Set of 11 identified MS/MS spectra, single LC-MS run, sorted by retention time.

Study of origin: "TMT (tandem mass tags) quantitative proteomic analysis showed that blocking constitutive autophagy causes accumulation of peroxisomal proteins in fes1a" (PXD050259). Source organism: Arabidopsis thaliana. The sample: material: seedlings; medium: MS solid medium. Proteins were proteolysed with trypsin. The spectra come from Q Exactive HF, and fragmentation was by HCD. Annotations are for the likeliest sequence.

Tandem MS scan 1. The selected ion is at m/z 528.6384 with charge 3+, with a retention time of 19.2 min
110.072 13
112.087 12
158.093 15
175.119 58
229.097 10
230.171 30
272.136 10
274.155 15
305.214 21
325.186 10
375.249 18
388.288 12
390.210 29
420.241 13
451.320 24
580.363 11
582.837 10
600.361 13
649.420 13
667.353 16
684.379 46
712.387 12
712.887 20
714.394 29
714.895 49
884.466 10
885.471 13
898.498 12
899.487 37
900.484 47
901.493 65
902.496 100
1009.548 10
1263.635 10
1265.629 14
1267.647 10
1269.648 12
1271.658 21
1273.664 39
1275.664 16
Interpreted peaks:
  175.119 y1
  390.210 y4
  582.837 y8^2+
  420.241 b1
  158.093 y1-17
  112.087 immonium R-17
  305.214 intact tag
Sequence: [+304.2071]-DK[+304.2071]VNEGASR (probable)
Residues the ladder does not order: K2-E5, G6-S8

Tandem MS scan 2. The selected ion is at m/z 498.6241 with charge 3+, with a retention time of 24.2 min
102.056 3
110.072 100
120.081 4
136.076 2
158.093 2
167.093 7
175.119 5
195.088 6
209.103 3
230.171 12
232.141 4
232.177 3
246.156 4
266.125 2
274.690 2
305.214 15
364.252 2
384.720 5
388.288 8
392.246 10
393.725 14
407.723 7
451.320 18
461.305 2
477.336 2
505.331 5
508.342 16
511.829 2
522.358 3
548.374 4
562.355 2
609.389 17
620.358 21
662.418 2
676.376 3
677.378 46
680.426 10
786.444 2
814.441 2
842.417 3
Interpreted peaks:
  451.320 y1
  508.342 y2
  609.389 y3
  680.426 y4
  392.246 b1
  505.331 b2
  620.358 b3
  677.378 b4
  814.441 b5
  407.723 b5^2+
  662.418 y4-18
  364.252 a1
  477.336 a2
  786.444 a5
  167.093 GH-28 internal
  195.088 GH internal
  209.103 HA internal
  266.125 GHA internal
  110.072 immonium H
  305.214 intact tag
Sequence: [+304.2071]-SIDGHATGK[+304.2071] (secure)
Residues the ladder does not order: none

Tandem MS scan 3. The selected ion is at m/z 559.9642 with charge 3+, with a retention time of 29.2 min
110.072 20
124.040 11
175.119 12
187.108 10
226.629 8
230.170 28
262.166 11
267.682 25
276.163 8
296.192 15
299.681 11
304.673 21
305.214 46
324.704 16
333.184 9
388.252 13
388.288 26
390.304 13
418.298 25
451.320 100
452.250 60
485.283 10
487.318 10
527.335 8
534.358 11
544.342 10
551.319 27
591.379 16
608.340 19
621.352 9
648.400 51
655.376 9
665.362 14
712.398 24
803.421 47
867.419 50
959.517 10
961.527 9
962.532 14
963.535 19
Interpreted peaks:
  451.320 y1
  299.681 y2^2+
  655.376 y3
  712.398 y4
  452.250 b1
  551.319 b2
  608.340 b3
  665.362 b4
  867.419 b6
  534.358 y2-64
  267.682 y2-64^2+
  591.379 y3-64
  648.400 y4-64
  487.318 b2-64
  544.342 b3-64
  803.421 b6-64
  959.517 b8-64
  305.214 intact tag
Sequence: [+304.2071]-M[+15.9949]VGGSDVGGM[+15.9949]K[+304.2071] (secure)
Protein match: Probable cinnamyl alcohol dehydrogenase 9 (CAD9, P42734)
Organism: Arabidopsis thaliana
Residues the ladder does not order: S5-D6

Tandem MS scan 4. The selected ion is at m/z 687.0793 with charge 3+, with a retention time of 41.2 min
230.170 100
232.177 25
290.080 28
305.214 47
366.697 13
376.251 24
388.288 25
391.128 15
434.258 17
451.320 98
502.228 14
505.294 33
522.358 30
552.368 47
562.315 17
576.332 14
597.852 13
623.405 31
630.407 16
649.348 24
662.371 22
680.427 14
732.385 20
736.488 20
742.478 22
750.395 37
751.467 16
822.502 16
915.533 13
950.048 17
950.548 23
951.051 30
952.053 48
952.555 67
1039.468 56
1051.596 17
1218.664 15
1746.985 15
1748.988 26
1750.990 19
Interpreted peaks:
  451.320 y1
  522.358 y2
  623.405 y3
  736.488 y4
  1051.596 y7
  376.251 b1
  505.294 b2
  576.332 b3
  597.852 b6^2+
  662.371 b7^2+
  305.214 intact tag
Sequence: [+304.2071]-AEAK[+304.2071]GEELTAK[+304.2071] (secure)
Residues the ladder does not order: G5-E6

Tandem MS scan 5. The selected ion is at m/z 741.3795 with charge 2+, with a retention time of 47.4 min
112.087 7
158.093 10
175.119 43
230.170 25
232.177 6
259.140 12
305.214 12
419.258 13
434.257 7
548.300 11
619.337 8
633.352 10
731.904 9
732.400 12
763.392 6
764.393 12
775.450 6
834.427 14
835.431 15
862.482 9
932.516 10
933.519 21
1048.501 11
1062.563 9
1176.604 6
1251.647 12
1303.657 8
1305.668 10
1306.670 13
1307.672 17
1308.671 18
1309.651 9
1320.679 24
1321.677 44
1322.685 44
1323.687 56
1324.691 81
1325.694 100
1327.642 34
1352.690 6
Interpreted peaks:
  175.119 y1
  1048.501 y9
  434.257 b1
  633.352 b3
  764.393 b4
  158.093 y1-17
  112.087 immonium R-17
  305.214 intact tag
Sequence: [+304.2071]-EAQMC[+57.0215]NVLGR (probable)
Protein match: Transmembrane 9 superfamily member 9 (TMN9, Q9C5N2)
Organism: Arabidopsis thaliana
Residues the ladder does not order: A2-Q3, C5-G9
Probably co-isolated: [+304.2071]-NEASGALSGLTR (2+, m/z 740.41): b2 548.300, b3 619.337, b5 763.392, b6 834.427, y10 932.516

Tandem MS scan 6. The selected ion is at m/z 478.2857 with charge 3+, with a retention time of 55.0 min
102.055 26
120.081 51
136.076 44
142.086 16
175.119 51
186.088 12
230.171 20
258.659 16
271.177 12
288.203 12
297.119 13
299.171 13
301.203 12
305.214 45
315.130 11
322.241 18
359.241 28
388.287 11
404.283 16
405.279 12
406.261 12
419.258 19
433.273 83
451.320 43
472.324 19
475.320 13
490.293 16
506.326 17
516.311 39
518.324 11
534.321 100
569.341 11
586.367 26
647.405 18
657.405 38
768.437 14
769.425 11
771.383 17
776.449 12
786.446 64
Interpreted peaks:
  175.119 y1
  288.203 y2
  359.241 y3
  472.324 y4
  586.367 y5
  657.405 y6
  786.446 y7
  433.273 b1
  534.321 b2
  647.405 b3
  776.449 b4
  271.177 y2-17
  569.341 y5-17
  768.437 y7-18
  769.425 y7-17
  516.311 b2-18
  405.279 a1
  506.326 a2
  186.088 AN internal
  297.119 EAN-18 internal
  299.171 ANL internal
  315.130 EAN internal
  102.055 immonium E
  305.214 intact tag
Sequence: [+304.2071]-QTIEANLALR (secure)
Protein match: ATP synthase epsilon chain, chloroplastic (atpE, P09468)
Organism: Arabidopsis thaliana
Residues the ladder does not order: none

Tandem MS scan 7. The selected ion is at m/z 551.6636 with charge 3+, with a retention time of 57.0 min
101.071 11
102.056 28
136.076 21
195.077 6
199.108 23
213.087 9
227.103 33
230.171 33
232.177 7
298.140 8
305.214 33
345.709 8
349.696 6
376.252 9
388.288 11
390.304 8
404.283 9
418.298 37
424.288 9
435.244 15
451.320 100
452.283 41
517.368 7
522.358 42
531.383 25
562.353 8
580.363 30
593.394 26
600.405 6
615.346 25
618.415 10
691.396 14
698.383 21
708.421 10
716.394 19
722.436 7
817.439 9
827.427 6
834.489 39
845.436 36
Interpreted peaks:
  451.320 y1
  522.358 y2
  593.394 y3
  722.436 y4
  418.298 b1
  531.383 b2
  618.415 b3
  834.489 b5
  600.405 b3-18
  390.304 a1
  298.140 PEA internal
  102.056 immonium E
  305.214 intact tag
Sequence: [+304.2071]-LLSTDPEAAK[+304.2071] (secure)
Residues the ladder does not order: T4-D5

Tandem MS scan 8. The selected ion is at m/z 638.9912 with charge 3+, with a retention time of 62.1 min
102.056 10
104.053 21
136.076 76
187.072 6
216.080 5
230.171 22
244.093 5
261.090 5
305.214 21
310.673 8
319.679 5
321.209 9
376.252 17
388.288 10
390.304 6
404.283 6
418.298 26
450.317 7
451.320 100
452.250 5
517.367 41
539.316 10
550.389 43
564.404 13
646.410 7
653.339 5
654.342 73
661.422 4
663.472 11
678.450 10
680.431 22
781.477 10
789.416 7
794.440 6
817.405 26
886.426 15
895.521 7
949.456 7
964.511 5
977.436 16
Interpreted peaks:
  451.320 y1
  564.404 y2
  678.450 y3
  376.252 b1
  539.316 b2
  654.342 b3
  817.405 b4
  977.436 b5
  661.422 y3-17
  244.093 EN internal
  261.090 ME internal
  102.056 immonium E
  104.053 immonium M
  136.076 immonium Y
  305.214 intact tag
Sequence: [+304.2071]-AYDYC[+57.0215]MENLK[+304.2071] (secure)
Residues the ladder does not order: M6-E7

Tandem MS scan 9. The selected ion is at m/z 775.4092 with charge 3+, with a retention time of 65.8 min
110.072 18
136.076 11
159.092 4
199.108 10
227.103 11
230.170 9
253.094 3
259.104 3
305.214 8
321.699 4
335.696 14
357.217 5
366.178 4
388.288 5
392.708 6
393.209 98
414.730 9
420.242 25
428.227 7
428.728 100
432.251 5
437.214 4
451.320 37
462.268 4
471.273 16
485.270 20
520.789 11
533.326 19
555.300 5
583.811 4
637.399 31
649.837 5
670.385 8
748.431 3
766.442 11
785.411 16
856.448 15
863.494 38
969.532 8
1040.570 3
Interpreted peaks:
  451.320 y1
  637.399 y2
  766.442 y3
  863.494 y4
  432.251 y4^2+
  420.242 b1
  533.326 b2
  670.385 b3
  335.696 b3^2+
  785.411 b4
  393.209 b4^2+
  856.448 b5
  428.728 b5^2+
  969.532 b6
  485.270 b6^2+
  1040.570 b7
  520.789 b7^2+
  649.837 b10^2+
  748.431 y3-18
  555.300 b8-18^2+
  583.811 b9-18^2+
  199.108 PE-28 internal
  227.103 PE internal
  253.094 HD internal
  259.104 SGN internal
  366.178 LHD internal
  437.214 LHDA internal
  110.072 immonium H
  136.076 immonium Y
  159.092 immonium W
  305.214 intact tag
Sequence: [+304.2071]-DLHDAIASGNYPEWK[+304.2071] (secure)
Residues the ladder does not order: S8-N10

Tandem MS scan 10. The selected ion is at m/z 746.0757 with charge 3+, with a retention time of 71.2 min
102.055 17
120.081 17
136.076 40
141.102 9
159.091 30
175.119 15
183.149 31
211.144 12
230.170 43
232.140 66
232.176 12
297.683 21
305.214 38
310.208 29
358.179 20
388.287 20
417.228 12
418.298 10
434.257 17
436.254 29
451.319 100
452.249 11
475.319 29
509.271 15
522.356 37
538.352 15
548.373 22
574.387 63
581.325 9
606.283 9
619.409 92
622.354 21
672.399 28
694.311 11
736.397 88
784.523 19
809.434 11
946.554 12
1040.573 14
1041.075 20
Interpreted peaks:
  175.119 y1
  232.140 y2
  606.283 y6
  434.257 b1
  581.325 b2
  809.434 b4
  102.055 immonium E
  120.081 immonium F
  305.214 intact tag
Sequence: [+304.2071]-EFIDK[+304.2071]EFITASDGR (probable)
Residues the ladder does not order: I3-D4, K5-I8, T9-D12

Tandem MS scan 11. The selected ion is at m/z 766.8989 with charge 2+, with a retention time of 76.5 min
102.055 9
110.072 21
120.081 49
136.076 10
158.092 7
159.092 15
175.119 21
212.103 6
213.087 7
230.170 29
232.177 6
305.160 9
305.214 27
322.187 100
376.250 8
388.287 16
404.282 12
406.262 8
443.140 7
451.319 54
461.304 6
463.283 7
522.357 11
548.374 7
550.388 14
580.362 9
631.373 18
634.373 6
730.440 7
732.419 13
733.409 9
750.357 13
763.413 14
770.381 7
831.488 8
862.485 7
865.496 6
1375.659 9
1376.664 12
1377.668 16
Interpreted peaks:
  175.119 y1
  322.187 y2
  770.381 y6
  406.262 b1
  634.373 b3
  763.413 b4
  862.485 b5
  158.092 y1-17
  305.160 y2-17
  102.055 immonium E
  120.081 immonium F
  305.214 intact tag
Sequence: [+304.2071]-TVEEVFSDFR (secure)
Residues the ladder does not order: V2-E3, F6-D8